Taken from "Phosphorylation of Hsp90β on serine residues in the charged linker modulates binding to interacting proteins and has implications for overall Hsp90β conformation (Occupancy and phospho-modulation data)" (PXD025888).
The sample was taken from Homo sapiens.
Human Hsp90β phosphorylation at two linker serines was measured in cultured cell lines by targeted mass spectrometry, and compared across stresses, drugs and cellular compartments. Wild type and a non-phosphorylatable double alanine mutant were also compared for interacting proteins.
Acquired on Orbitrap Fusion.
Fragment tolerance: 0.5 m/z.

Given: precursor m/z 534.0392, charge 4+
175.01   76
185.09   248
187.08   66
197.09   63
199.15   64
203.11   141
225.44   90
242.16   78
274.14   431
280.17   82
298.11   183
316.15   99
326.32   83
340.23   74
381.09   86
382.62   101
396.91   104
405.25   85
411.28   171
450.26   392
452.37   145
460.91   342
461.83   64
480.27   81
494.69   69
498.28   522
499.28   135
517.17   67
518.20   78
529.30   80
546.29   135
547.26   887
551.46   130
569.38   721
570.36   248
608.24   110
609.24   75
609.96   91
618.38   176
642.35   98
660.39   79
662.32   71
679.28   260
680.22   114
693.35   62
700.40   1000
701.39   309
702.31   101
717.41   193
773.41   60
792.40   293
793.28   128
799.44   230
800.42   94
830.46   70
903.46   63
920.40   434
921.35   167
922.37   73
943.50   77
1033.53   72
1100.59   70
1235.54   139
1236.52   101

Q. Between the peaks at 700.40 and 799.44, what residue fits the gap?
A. They sit 99.04 apart, and that matches valine (V) (residue mass 99.07).

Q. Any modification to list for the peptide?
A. Yes; a heavy SILAC label on R19.

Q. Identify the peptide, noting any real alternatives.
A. VQHQDALQISDVVMASLLR[Label:13C(6)15N(4)]
Reliability: 99%

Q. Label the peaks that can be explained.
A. y1 185.09, y2 298.11, y3 411.28, y4 498.28, y5 569.38, y6 700.40, y7 799.44, y8^2 450.26, y10 1100.59, b5 608.24, b6 679.28, b6^2 340.23, b7 792.40, b7^2 396.91, b8 920.40, b8^2 460.91, b9 1033.53, b9^2 517.17, b11 1235.54, b11^2 618.38, b13^2 717.41, y2-H2O 280.17, y4-H2O 480.27, b8-NH3 903.46, y4 iso1 499.28, y5 iso1 570.36, b6 iso1 680.22, y6 iso1 701.39, b7 iso1 793.28, y7 iso1 800.42, b8 iso1 921.35, b11 iso1 1236.52

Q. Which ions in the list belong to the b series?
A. b5, b6, b7, b8, b9, b11 and b13.